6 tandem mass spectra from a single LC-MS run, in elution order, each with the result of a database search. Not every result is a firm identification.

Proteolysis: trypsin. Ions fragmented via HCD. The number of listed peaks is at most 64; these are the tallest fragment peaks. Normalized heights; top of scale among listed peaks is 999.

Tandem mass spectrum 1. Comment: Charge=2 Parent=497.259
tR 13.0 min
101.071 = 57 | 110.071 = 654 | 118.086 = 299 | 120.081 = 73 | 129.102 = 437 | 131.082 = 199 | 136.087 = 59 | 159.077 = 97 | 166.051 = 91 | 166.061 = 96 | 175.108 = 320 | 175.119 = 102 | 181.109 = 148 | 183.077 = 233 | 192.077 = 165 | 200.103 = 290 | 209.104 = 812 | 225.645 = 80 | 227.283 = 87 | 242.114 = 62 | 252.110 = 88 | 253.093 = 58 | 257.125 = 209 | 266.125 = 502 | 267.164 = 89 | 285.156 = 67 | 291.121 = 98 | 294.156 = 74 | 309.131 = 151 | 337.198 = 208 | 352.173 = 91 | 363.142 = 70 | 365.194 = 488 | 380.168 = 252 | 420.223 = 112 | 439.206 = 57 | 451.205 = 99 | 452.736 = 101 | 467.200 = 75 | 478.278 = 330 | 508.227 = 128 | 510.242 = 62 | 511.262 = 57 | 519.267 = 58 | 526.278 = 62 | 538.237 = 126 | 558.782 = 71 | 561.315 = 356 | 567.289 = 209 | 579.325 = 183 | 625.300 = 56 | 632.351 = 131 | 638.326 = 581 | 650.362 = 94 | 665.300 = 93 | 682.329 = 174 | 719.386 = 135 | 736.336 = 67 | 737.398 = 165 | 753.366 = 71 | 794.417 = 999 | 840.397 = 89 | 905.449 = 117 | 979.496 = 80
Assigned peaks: y1 (175.12) | y4 (420.22) | y5 (567.29) | y6 (638.33) | y7 (737.40) | y8 (794.42) | b2 (200.10) | b3 (257.13) | y7-H2O (719.39) | y9-NH3 (905.45) | y9-H2O(2+) (452.74) | b2-NH3 (183.08) | int(QGV) (285.16) | imm(Q) (101.07) | imm(F) (120.08)
Possible identities: {"AQGVAFSSAR": "very strong"}
Elemental formula: C42H68N14O14
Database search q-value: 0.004
Termini: one end was not made by the enzyme

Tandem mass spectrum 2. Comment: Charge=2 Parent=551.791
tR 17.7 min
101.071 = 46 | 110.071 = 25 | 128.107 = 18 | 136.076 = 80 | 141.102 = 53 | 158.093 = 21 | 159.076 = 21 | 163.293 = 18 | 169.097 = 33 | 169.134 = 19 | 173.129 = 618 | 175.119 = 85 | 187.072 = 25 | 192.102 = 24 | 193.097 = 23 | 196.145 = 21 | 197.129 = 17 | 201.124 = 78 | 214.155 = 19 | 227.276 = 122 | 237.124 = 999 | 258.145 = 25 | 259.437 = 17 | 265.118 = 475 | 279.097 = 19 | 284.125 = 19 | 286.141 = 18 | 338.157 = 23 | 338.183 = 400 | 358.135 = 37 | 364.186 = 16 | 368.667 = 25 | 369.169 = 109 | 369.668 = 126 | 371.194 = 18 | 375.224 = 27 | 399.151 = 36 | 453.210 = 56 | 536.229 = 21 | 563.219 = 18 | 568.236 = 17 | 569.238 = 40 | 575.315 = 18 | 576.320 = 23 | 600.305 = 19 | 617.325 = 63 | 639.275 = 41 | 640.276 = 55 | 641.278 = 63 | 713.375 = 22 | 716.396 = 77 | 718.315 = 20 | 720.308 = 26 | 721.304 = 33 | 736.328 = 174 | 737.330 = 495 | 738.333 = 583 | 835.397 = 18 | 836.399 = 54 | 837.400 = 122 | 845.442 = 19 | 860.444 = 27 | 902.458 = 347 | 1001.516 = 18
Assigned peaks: y3 (375.22) | y5 (617.33) | y6 (716.40) | y7 (845.44) | y8 (902.46) | b2 (201.12) | b3 (258.15) | b6 (600.31) | a2 (173.13) | int(GEV) (286.14) | int(NQD) (358.14) | imm(Q) (101.07)
Possible identities: {"SIGEVNQDLK": "moderate"}

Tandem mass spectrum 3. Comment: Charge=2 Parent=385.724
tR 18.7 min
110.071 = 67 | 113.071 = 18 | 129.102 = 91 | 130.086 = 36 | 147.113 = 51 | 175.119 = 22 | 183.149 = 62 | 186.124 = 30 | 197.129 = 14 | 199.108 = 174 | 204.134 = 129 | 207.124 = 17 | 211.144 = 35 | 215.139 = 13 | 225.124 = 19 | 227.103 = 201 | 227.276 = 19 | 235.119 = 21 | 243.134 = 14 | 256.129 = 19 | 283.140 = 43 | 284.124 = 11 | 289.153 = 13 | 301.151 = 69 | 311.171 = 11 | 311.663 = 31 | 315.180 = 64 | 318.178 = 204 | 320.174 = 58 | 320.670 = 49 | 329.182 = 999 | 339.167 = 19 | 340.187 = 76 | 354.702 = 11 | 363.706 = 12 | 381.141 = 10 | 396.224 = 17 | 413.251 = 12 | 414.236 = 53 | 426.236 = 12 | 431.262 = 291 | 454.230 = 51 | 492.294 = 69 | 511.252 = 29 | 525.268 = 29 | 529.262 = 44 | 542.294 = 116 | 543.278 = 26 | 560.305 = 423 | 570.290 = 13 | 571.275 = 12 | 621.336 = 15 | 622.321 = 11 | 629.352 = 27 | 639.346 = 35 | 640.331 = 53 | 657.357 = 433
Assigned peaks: y1 (147.11) | y2 (204.13) | y3 (318.18) | y4 (431.26) | y5 (560.31) | y6 (657.36) | y6(2+) (329.18) | b2 (211.14) | b3 (340.19) | y1-H2O (129.10) | y1-NH3 (130.09) | y2-H2O (186.12) | y3-NH3 (301.15) | y4-H2O (413.25) | y4-NH3 (414.24) | y5-H2O (542.29) | y5-NH3 (543.28) | y6-H2O (639.35) | y6-NH3 (640.33) | y6-H2O(2+) (320.17) | y6-NH3(2+) (320.67) | a2 (183.15) | int(PE-CO) (199.11) | int(EL-CO) (215.14) | int(EL-H2O) (225.12) | int(PE) (227.10) | int(EL) (243.13) | int(PELN) (454.23) | int(PELNG) (511.25)
Possible identities: {"LPELNGK": "very strong"}
Elemental formula: C34H59N9O11
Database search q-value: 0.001
Termini: one end was not made by the enzyme

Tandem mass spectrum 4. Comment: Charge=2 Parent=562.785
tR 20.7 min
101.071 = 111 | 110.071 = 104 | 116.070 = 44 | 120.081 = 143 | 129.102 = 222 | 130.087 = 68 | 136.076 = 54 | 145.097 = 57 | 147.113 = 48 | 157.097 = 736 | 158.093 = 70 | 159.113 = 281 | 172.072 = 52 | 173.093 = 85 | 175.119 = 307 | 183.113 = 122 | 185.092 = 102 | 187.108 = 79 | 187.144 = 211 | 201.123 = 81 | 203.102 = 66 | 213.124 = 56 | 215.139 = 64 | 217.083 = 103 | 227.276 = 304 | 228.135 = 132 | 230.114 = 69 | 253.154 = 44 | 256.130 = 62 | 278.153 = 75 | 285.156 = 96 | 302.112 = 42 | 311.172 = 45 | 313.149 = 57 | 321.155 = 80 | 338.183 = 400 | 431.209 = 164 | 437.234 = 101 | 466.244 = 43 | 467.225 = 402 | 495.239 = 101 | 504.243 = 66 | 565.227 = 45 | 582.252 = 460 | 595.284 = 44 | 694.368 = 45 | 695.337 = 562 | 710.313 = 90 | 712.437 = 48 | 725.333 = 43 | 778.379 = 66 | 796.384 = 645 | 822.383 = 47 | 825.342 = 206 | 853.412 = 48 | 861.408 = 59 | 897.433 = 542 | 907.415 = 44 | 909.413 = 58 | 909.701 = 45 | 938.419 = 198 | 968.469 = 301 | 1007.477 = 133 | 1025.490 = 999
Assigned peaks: y1 (175.12) | y2 (338.18) | y3 (467.23) | y4 (582.25) | y5 (695.34) | y6 (796.38) | y7 (897.43) | y8 (968.47) | y9 (1025.49) | b2 (157.10) | b3 (228.14) | y1-NH3 (158.09) | y2-NH3 (321.16) | y4-NH3 (565.23) | y6-H2O (778.38) | y9-H2O (1007.48) | y9-H2O(2+) (504.24) | b4-H2O (311.17) | a2 (129.10) | int(AT-CO) (145.10) | int(AT) (173.09) | int(TT-H2O) (185.09) | int(TL-CO) (187.14) | int(TT) (203.10) | int(TL) (215.14) | int(GAT) (230.11) | imm(Y) (136.08)
Possible identities: {"VGATTLDEYR": "very strong"}
Elemental formula: C48H77N13O18
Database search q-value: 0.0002
Termini: one end was not made by the enzyme

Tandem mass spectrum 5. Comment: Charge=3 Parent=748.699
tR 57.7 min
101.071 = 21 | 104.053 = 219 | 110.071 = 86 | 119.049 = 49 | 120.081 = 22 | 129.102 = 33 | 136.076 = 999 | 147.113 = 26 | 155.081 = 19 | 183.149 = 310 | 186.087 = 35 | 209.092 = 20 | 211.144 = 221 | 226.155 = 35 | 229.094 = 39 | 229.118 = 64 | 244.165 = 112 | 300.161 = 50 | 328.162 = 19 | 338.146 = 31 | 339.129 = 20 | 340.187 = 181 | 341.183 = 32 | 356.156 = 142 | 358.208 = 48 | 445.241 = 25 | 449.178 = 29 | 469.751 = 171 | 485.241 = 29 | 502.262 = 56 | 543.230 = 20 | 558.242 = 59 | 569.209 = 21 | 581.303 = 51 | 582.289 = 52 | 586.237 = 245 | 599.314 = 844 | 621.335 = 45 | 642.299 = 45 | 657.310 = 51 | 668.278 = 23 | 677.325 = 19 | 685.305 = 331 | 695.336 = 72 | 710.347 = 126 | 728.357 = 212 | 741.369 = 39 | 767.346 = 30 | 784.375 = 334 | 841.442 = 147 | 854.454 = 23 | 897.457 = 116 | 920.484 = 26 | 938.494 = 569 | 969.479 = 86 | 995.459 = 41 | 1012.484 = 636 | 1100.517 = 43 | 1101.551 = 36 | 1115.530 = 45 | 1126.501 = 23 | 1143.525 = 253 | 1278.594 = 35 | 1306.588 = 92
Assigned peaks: y1 (147.11) | y2 (244.17) | y3 (358.21) | y4 (445.24) | y5 (502.26) | y6 (599.31) | y6(2+) (300.16) | y7 (728.36) | y8 (841.44) | y9 (938.49) | y9(2+) (469.75) | y10 (1101.55) | b2 (229.09) | b4 (449.18) | b5 (586.24) | b6 (685.31) | b7 (784.38) | b8 (897.46) | b9 (1012.48) | b10 (1143.53) | b11 (1306.59) | y1-H2O (129.10) | y2-H2O (226.16) | y3-NH3 (341.18) | y6-H2O (581.30) | y6-NH3 (582.29) | y7-H2O (710.35) | y9-H2O (920.48) | b5-NH3 (569.21) | b6-NH3 (668.28) | b7-NH3 (767.35) | b9-NH3 (995.46) | b10-NH3 (1126.50) | a5 (558.24) | a6 (657.31) | a10 (1115.53) | a11 (1278.59) | int(PG) (155.08) | int(PL-CO) (183.15) | int(PL) (211.14) | int(ID) (229.12) | int(PLE) (340.19) | int(PGSN) (356.16) | imm(Q) (101.07) | imm(M) (104.05) | imm(H) (110.07) | imm(Y) (136.08)
Possible identities: {"[Carbamyl]-GQYGHVVIDMYPLEPGSNPK": "moderate"}

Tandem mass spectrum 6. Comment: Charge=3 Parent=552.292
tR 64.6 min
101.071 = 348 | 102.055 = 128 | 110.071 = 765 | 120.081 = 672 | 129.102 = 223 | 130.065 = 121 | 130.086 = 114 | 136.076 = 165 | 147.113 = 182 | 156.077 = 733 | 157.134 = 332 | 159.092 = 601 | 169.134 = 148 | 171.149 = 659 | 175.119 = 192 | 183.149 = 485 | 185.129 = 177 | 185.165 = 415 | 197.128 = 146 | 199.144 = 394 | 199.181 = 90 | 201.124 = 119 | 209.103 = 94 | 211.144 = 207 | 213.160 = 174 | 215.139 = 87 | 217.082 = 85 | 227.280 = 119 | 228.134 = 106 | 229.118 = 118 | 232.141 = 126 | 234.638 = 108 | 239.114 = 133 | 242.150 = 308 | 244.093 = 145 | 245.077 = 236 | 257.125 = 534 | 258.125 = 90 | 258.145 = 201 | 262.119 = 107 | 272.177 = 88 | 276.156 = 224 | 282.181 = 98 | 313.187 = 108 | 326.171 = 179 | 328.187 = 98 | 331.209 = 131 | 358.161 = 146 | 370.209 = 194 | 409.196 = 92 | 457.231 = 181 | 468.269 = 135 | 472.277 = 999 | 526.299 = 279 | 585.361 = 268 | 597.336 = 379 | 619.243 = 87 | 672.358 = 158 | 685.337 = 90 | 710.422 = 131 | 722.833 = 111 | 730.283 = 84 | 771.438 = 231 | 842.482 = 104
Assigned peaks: y1 (147.11) | y2 (276.16) | y4 (472.28) | y5 (585.36) | y6 (771.44) | y7 (842.48) | b2 (213.16) | b3 (328.19) | b4 (457.23) | b6 (685.34) | y1-H2O (129.10) | y1-NH3 (130.09) | y2-H2O (258.15) | a2 (185.17) | int(PVE) (326.17) | int(LDE) (358.16) | imm(Q) (101.07) | imm(E) (102.06) | imm(W) (159.09)
Possible identities: {"VLDELDQAWLPVEK": "strong"}
Elemental formula: C76H119N17O24
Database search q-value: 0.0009
Termini: one end was not made by the enzyme